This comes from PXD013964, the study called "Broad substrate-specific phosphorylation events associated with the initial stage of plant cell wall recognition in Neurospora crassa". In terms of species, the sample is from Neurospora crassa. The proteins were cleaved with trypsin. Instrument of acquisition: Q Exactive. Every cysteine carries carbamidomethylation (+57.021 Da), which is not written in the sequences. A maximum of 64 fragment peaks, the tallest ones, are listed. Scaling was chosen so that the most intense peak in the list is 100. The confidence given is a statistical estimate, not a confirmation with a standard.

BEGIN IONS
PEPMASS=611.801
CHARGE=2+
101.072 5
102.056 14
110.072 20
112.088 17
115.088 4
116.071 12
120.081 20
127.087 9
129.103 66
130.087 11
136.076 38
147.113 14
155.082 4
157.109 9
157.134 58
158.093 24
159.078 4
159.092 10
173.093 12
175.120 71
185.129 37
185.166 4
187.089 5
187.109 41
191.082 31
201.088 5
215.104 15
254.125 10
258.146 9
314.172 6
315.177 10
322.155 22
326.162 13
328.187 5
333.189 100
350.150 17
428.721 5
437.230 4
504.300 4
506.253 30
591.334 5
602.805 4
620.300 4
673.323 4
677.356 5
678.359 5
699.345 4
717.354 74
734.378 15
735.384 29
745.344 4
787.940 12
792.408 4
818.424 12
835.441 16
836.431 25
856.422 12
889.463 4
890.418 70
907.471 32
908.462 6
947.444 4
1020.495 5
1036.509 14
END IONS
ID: YWRPTADGTR 0.99
Modified residues: none | Formula: C54H79N17O16 | Calculated mass: 1221.5891 Da | Organism: Neurospora crassa | Precursor neutral mass: 1221.587 Da | Order taken from the database: Y1-W2, T5-D7
Annotation: 175.120: y1; 333.189: y3; 620.300: y6; 717.354: y7; 437.230: y8++; 350.150: b2; 506.253: b3; 890.418: b7; 947.444: b8; 157.109: y1-H2O; 158.093: y1-NH3; 315.177: y3-H2O; 699.345: y7-H2O; 856.422: y8-NH3; 428.721: y8-NH3++; 322.155: a2; 602.805: parent-H2O++; 155.082: int(TA-H2O); 159.078: int(GT); 173.093: int(TA); 112.088: imm(R-NH3); 136.076: imm(Y); 159.092: imm(W)